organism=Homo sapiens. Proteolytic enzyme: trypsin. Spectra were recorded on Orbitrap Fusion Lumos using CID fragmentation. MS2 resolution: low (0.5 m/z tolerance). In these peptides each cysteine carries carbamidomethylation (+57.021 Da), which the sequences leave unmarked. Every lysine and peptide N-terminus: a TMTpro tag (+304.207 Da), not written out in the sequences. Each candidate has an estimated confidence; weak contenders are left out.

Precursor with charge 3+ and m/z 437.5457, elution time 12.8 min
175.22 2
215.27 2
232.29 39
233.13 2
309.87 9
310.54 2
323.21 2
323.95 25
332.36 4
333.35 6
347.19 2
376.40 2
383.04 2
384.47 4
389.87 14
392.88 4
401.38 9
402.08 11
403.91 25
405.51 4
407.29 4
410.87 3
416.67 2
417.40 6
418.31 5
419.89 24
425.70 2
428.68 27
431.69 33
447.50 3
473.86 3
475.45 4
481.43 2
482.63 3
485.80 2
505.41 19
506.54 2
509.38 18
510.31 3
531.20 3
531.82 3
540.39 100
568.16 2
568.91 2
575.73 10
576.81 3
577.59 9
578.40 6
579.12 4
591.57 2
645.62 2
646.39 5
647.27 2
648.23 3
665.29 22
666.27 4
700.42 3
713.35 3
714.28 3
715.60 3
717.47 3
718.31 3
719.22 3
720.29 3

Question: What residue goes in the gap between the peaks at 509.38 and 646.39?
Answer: The observed gap, 137.01, agrees with the residue mass of histidine (H), 137.06.

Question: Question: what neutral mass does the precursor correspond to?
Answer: 1309.615 Da [(m/z − 1.00728) × 3].

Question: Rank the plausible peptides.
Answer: GFHCSADGR (confident, 99%)

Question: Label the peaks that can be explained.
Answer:
y2: 232.29
y3: 347.19
y5: 505.41
y6: 665.29
y6^2+: 333.35
y7^2+: 402.08
y8^2+: 475.45
b2: 509.38
b3: 646.39
b3^2+: 323.95
b4^2+: 403.91
b7^2+: 540.39
prec-H2O^3+: 431.69
y5 iso1: 506.54
b2 iso1: 510.31
b3 iso1: 647.27
y6 iso1: 666.27

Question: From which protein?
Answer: Progranulin (GRN, P28799), residues 102 to 110.

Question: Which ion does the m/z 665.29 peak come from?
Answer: m/z 665.29 is identified as y6, representing the last 6 residues (CSADGR), charge 1+.

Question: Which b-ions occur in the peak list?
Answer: b2, b3, b4 and b7.

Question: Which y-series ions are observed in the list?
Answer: y2, y3, y5, y6, y7 and y8.